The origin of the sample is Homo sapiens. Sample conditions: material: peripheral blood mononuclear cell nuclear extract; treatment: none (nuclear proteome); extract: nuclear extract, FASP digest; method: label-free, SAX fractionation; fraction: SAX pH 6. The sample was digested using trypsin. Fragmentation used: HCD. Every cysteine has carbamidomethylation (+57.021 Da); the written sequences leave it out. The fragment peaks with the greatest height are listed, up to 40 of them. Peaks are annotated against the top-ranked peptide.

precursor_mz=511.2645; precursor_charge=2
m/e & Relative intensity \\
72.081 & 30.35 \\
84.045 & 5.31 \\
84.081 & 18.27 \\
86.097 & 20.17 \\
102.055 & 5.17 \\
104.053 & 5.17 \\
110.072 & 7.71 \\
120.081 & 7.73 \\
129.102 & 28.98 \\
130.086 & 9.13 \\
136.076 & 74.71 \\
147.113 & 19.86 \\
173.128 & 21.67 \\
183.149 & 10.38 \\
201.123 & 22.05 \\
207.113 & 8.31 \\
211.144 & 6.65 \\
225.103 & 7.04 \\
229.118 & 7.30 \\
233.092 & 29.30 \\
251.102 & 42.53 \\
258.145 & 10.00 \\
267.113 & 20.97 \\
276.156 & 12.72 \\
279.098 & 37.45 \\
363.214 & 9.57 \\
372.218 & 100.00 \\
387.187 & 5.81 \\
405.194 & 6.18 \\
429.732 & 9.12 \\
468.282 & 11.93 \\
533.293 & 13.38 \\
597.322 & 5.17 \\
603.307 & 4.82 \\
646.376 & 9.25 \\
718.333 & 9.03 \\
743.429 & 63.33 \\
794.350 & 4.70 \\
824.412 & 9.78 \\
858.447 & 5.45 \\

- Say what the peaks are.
  * 147.113 = y1
* 276.156 = y2
* 405.194 = y3
* 533.293 = y4
* 646.376 = y5
* 743.429 = y6
* 372.218 = y6 2+
* 429.732 = y7 2+
* 279.098 = b2
* 129.102 = y1-H2O
* 130.086 = y1-NH3
* 258.145 = y2-H2O
* 387.187 = y3-H2O
* 363.214 = y6-H2O 2+
* 251.102 = a2
* 183.149 = int PL-CO
* 211.144 = int PL
* 468.282 = int PLKE
* 597.322 = int PLKEE
* 84.045 = immonium E-H2O
* 84.081 = immonium K-NH3
* 86.097 = immonium L/I
* 102.055 = immonium E
* 136.076 = immonium Y

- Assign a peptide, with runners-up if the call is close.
  - YDPLKEEK, probability 0.99

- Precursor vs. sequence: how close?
  By calculation the m/z is 511.2637, which means an error of +1.6 ppm.

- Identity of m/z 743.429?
  The peak at m/z 743.429 is the ion y6, which here means the last 6 residues (PLKEEK), charge 1+.